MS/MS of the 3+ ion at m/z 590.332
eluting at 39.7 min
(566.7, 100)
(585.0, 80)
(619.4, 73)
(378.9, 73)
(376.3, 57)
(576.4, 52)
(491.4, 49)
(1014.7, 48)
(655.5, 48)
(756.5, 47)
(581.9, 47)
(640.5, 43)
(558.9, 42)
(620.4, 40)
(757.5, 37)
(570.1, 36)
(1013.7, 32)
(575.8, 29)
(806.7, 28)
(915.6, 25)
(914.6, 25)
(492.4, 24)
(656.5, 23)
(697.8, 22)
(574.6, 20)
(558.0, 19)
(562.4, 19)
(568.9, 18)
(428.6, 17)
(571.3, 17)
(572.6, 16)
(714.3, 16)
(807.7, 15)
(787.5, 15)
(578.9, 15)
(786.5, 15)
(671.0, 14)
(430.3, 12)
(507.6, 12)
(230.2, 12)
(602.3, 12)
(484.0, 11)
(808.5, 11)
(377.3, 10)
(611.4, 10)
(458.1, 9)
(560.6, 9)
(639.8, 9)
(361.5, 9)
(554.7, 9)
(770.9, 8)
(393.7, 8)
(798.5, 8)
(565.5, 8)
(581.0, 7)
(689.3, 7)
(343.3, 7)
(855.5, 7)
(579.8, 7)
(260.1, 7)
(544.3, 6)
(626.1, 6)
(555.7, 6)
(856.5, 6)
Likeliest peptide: [TMT6plex]-LSPQMQVHQDK[TMT6plex]
Match confidence: secure, 99%
Formula: C71[13C]8H131N19[15N]2O22S
Theoretical neutral mass: 1767.9707 Da
Share of listed intensity explained: 39%
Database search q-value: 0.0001
From protein: Nucleosome-remodeling factor subunit BPTF (BPTF, Q12830)
Protein positions: 2369-2379
Measured neutral mass: 1767.974 Da
Peak identities: 376.3 -> y1; 491.4 -> y2; 619.4 -> y3; 756.5 -> y4; 378.9 -> y4 2+; 855.5 -> y5; 428.6 -> y5 2+; 558.0 -> y7 2+; 714.3 -> y10 2+; 343.3 -> b1; 430.3 -> b2; 655.5 -> b4; 786.5 -> b5; 393.7 -> b5 2+; 914.6 -> b6; 458.1 -> b6 2+; 1013.7 -> b7; 507.6 -> b7 2+; 575.8 -> b8 2+; 639.8 -> b9 2+; 377.3 -> y1 isotope; 656.5 -> b4 isotope

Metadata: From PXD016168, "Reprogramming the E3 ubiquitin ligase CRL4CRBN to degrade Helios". The specimen is from Homo sapiens. Conditions of this sample: run type: fraction series; strain: Jurkat; material: cells; health: T-cell acute lymphoblastic leukemia cell line; time: 4 hours; tmt channels: vehicle (DMSO) x3, ALV1 1 µM, ALV2 1 µM; fraction: 17. The digest was prepared with trypsin. Data were collected with CID fragmentation on Orbitrap Fusion Lumos. Fragments were measured at unit resolution, so match them within 0.5 m/z.